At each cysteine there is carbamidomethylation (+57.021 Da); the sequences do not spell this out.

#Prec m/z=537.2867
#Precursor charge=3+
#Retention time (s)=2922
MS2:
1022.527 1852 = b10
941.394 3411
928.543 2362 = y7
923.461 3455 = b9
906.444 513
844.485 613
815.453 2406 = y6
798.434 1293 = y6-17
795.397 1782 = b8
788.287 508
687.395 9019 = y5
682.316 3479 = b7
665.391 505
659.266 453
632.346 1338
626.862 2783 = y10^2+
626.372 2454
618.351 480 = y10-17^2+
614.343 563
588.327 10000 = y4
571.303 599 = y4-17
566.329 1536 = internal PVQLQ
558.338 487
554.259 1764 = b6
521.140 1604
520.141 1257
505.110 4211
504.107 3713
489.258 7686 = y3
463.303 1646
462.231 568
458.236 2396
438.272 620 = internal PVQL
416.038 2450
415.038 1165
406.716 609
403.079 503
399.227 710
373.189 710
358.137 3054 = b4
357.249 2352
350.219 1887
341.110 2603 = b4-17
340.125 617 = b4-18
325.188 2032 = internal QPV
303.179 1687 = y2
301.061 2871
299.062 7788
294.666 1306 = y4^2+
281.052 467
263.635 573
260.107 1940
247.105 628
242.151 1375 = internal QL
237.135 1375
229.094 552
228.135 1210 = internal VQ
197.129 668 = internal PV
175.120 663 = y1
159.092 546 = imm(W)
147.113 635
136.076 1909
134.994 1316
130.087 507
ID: GN[Deamidated]GQPVQLQVVWQR
Probability: 0.75
Competing matches: GNGQ[Deamidated]PVQLQVVWQR (0.25)
The peaks do not settle the modification site.
Source protein: Exosome complex component 10 (EXOSC10, Q01780); Species: Homo sapiens; Neutral mass: 1608.838 Da

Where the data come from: The sample originates from Homo sapiens. Enzyme: trypsin. The data were collected using HCD fragmentation.